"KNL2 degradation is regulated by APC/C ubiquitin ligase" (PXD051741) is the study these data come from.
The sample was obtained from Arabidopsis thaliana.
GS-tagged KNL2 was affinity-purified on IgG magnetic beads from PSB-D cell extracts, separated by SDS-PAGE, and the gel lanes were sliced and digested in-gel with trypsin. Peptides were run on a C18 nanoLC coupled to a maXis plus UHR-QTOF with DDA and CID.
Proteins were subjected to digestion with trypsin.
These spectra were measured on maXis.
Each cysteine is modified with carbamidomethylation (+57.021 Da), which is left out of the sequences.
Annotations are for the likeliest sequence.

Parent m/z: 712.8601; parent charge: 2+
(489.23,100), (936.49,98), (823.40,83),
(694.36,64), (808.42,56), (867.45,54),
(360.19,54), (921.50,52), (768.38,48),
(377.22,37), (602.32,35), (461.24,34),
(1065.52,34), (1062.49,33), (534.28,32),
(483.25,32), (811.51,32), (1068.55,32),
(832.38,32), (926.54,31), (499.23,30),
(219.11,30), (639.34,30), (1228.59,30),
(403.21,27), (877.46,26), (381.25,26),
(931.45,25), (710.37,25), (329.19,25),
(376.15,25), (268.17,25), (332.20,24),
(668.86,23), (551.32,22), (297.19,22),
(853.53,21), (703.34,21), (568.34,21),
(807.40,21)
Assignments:
- 377.22: y3 +MVK
- 694.36: y6 +GPY
- 823.40: y7 +E
- 936.49: y8 +L
- 1065.52: y9 +E
- 1228.59: y10 +Y
- 360.19: b3 +[+26.0157]-LGY
- 489.23: b4 +E
- 602.32: b5 +L
- 332.20: a3
- 461.24: a4
Leading candidate: [+26.0157]-LGYELEGPYMVK
Conf.: 90%
Modifications: an acetaldehyde adduct on the N-terminus; Precursor mass error: -0.1 ppm; Matched intensity: 40%; Backbone bonds with an ion: 6 of 11; Neutral mass: 1423.706 Da